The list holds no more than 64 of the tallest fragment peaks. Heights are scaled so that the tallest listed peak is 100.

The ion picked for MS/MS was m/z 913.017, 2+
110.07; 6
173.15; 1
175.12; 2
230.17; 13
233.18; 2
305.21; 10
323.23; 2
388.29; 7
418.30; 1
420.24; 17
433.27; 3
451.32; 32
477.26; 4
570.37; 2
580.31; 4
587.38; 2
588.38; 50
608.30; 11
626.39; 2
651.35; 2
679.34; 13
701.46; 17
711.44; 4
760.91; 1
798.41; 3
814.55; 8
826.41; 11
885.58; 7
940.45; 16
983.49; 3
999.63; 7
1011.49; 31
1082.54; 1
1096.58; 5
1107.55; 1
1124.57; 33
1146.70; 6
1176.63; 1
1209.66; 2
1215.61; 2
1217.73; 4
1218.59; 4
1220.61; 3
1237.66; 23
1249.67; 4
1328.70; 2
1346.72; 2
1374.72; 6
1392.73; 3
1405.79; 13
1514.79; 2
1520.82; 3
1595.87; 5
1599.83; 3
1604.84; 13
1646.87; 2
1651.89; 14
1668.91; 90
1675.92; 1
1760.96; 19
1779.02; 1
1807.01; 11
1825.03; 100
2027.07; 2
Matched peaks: 451.32 [y1 +K(tmtpro)], 588.38 [y2 +H], 701.46 [y3 +I], 814.55 [y4 +L], 885.58 [y5 +A], 999.63 [y6 +N], 1146.70 [y7 +F], 1217.73 [y8 +A], 1405.79 [y10 +GM], 420.24 [b1 +(tmtpro)-D], 477.26 [b2 +G], 608.30 [b3 +M], 679.34 [b4 +A], 826.41 [b5 +F], 940.45 [b6 +N], 1011.49 [b7 +A], 1124.57 [b8 +L], 1237.66 [b9 +I], 1374.72 [b10 +H], 570.37 [y2-H2O], 1107.55 [b8-NH3], 580.31 [a3], 651.35 [a4], 798.41 [a5], 983.49 [a7], 1096.58 [a8], 1209.66 [a9], 1346.72 [a10], 1825.03 [precursor], 110.07 [imm H], 305.21 [cleaved tag]
Top hit: (tmtpro)-DGMAFNALIHK(tmtpro)
Confidence: high, 99%
Formula: C70[13C]14H135N17[15N]4O21S
Calculated monoisotopic mass: 1824.0213 Da
Matched intensity: 66%
Protein match: Spectrin beta chain (LOC103066834, A0A9F2N7W4)
Position in protein: 204-214
Order taken from the database: none

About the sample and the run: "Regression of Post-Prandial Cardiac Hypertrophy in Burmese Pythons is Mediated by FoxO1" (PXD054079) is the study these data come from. Organism: Python bivittatus. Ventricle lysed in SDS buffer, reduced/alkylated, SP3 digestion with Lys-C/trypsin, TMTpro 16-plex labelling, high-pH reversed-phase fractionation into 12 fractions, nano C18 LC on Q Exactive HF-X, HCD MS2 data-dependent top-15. Recorded for this sample: material: heart ventricle tissue; mixed: pooled feeding timepoints (TMT multiplex). Enzymatic digestion was performed using trypsin. Spectra from Q Exactive HF-X. Note that fragments of known charge are reported as if singly charged.